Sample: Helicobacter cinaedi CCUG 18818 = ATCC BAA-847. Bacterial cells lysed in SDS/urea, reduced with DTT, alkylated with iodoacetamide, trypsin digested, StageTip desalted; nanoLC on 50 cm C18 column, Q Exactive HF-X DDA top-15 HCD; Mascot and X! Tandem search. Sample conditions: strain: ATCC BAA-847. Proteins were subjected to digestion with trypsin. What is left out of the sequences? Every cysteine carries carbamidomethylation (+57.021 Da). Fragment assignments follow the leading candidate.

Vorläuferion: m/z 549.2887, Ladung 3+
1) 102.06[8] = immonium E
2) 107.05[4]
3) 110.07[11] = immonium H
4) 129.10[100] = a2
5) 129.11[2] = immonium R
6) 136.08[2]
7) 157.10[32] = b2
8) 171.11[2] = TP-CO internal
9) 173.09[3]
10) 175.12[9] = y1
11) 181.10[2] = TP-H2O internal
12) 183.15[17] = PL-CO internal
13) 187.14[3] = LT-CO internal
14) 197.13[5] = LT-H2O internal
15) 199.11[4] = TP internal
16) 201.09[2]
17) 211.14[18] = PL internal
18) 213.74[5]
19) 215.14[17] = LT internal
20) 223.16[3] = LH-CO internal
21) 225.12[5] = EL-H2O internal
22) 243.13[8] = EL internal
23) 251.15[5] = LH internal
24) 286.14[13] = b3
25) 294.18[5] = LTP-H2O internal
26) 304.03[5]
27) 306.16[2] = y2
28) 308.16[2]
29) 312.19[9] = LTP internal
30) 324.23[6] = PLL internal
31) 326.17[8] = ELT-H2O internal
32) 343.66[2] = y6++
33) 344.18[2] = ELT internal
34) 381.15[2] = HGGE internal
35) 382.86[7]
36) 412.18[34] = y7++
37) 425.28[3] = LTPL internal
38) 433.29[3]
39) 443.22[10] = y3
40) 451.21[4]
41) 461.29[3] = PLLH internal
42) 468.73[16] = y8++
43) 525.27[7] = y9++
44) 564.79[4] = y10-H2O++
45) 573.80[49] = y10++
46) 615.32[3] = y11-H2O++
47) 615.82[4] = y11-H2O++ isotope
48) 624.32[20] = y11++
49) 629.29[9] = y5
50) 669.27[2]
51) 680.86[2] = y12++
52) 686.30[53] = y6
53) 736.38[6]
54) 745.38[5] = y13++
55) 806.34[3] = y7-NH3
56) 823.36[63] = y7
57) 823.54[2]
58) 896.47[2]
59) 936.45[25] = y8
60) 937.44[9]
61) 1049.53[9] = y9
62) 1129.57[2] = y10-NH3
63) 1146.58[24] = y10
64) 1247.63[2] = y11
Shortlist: {"GVELTPLLHGGEHMR": "99%"}
Modifications: none
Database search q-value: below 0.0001
Protein match: cysteine desulfurase (nifS, A0AAI8QG93)
Species: Helicobacter cinaedi
Precursor neutral mass: 1644.844 Da